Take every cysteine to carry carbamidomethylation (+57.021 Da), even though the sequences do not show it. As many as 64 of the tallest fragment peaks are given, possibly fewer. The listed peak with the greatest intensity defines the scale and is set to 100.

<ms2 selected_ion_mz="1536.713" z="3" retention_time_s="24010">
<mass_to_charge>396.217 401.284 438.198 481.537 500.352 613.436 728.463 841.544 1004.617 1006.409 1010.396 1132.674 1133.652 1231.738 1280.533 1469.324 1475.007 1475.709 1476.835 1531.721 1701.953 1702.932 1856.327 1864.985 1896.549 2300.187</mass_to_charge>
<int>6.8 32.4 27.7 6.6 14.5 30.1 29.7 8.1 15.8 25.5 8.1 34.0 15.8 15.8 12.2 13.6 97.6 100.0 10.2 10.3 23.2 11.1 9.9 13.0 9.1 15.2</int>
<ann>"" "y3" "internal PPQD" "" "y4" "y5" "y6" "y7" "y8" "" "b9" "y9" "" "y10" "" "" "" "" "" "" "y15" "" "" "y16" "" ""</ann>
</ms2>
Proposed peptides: {"GEPPQDEQEEEEKEANNQDIGDFDYGAVNEVQYLDIVLLR": 0.90}
Modified residues: none; Chemical formula: C198H299N51O76; Matched intensity: 42%; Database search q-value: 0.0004; Precursor neutral mass: 4607.117 Da; Order not shown by the fragments: G1-E9, E10-D24, G26-E30, L38-R40

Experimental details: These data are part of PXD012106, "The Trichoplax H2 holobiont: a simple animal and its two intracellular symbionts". Sample origin: Trichoplax sp. H2. Experimental condition: material: whole animals. Digestion enzyme: trypsin. The instrument was Q Exactive, and the fragmentation method was HCD.